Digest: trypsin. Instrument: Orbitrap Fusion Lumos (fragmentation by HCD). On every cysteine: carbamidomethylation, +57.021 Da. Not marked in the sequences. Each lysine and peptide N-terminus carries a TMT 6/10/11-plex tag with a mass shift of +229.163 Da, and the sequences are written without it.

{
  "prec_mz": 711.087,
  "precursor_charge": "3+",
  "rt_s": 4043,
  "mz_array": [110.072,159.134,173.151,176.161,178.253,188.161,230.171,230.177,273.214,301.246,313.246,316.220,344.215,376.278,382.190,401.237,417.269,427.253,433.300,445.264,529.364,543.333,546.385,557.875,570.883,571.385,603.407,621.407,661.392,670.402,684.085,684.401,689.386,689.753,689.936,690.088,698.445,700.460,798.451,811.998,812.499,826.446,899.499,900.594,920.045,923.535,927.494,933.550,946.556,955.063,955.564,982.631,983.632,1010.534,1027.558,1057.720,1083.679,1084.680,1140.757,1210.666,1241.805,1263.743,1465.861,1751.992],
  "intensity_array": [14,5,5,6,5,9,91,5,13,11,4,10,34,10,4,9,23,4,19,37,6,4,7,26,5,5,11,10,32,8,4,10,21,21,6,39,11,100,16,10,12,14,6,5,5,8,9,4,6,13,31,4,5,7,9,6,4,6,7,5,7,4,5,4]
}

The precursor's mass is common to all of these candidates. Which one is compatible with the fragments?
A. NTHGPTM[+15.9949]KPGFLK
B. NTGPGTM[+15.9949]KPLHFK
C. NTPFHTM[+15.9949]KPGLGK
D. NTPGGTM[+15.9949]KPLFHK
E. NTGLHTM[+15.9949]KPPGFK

Answer: C

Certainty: confident, 99%
Fragment annotation:
immonium H	110.072
tag ion	230.171
a1+	316.220
b1+	344.215
y1+	376.278
internal PFH	382.190
a2+	417.269
b2-H2O+	427.253
y2+	433.300
b2+	445.264
y6++	529.364
y3+	546.385
y4+	603.407
a4+	661.392
b4+	689.386
precursor-CH4SO+++	689.753
precursor-CH4SO+++ 13C	690.088
y5+	700.460
a5+	798.451
b5+	826.446
a6+	899.499
b6+	927.494
b7-CH4SO+	1010.534
y6+	1057.720
y7-CH4SO+	1140.757
y8-CH4SO+	1241.805